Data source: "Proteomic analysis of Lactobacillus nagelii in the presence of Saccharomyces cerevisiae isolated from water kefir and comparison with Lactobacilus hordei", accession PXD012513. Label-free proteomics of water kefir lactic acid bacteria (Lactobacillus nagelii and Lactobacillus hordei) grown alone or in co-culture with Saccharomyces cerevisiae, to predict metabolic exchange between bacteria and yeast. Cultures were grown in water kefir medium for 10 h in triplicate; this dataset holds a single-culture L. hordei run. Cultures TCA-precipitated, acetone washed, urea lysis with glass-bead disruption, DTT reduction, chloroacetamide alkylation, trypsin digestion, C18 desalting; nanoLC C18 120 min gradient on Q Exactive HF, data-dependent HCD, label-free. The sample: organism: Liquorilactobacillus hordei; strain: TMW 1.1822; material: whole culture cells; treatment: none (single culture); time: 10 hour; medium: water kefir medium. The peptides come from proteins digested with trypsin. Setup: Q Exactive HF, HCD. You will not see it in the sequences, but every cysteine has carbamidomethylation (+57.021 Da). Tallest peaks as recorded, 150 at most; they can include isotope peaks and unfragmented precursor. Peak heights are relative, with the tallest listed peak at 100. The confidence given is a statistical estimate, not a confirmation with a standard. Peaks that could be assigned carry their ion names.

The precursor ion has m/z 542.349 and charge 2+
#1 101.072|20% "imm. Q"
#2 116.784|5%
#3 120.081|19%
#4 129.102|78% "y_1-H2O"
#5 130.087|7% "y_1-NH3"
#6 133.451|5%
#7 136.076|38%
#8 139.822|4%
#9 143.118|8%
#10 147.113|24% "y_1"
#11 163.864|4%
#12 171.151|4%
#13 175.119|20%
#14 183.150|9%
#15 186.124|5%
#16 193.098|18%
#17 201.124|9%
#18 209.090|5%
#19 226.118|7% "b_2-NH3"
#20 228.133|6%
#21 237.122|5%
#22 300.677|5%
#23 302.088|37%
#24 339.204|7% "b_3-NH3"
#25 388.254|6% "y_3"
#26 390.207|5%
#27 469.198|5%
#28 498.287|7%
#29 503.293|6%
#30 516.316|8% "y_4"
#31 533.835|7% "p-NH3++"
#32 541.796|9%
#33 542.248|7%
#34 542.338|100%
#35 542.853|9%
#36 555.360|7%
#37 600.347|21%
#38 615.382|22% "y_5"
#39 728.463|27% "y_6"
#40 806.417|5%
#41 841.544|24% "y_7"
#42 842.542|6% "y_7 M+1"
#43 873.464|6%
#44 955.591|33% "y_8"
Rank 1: KNLIVQQIK
Match confidence: 99%
Molecular formula: C49H90N14O13; Calculated mass: 1082.6812 Da; Intensity explained: 41%; Cleavages seen: 7 of 8; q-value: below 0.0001; Protein: Glycine--tRNA ligase beta subunit (glyS, A0A3S6QPF7); Order not shown by the fragments: Q7-I8